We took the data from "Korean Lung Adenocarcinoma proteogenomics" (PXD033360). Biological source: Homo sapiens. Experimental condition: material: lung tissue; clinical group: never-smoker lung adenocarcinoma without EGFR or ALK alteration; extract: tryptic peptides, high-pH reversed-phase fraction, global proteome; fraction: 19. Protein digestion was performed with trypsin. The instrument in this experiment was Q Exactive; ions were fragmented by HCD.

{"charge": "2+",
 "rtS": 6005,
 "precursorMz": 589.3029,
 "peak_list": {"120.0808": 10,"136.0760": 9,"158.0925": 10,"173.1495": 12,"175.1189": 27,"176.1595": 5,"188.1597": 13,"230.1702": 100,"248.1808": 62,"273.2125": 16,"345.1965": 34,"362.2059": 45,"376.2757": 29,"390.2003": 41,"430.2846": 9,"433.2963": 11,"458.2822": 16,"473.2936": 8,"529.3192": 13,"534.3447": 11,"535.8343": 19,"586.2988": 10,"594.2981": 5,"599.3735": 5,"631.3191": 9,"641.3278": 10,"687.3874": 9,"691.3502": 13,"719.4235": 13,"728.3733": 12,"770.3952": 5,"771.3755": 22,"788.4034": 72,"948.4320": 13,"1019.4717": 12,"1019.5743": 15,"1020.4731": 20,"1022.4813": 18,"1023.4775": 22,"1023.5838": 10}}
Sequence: [TMT6plex]-C[Carbamidomethyl]PPGFSGAR (confidence 99%)
Formula: C48[13C]4H81N14[15N]O14S | Explained intensity: 36% | Backbone bonds with an ion: 5 of 8 | Source protein: Neurogenic locus notch homolog protein 2 (NOTCH2, Q04721) | Residues: 1333-1341 | Taxon: Homo sapiens | Residues the ladder does not order: F5-A8
Fragment assignments: 120.0808 (imm F); 158.0925 (y1-17); 175.1189 (y1); 230.1702 (tag ion); 362.2059 (a1); 390.2003 (b1); 594.2981 (y6); 641.3278 (b4); 691.3502 (y7); 771.3755 (y8-17)